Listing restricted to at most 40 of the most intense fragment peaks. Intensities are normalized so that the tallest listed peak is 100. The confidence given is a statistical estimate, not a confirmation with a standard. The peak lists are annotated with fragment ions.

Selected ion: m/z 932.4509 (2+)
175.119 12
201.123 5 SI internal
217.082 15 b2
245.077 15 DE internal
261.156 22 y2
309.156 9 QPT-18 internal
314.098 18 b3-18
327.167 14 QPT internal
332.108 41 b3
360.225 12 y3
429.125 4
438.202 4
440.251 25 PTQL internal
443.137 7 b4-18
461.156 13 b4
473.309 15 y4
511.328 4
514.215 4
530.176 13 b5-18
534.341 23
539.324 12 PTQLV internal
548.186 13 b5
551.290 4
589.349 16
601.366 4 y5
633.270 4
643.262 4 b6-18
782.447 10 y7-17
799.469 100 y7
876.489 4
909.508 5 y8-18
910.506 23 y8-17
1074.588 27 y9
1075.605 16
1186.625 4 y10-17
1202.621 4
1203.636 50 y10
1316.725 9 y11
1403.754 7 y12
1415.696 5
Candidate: TDDESIEFQPTQLVNK
Reliability: 0.99
Modifications: none
Elemental formula: C80H126N20O31
Theoretical neutral mass: 1862.8898 Da
Precursor error: -1.4 ppm
Intensity explained: 83%
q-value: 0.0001
Measured neutral mass: 1862.887 Da
Residues whose order the peaks leave open: T1-D2, F8-Q9, P10-T11, N15-K16

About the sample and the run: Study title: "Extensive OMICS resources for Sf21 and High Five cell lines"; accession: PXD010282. Species in the dataset: Spodoptera frugiperda and Trichoplusia ni. Sample conditions: strain: High Five; material: cells; extract: tryptic peptides, high pH reversed-phase prefractionated; method: MaxQuant Andromeda peak list, HCD FTMS. Digestion was done with trypsin. Charge deconvolution was applied to those fragments whose charge was readable.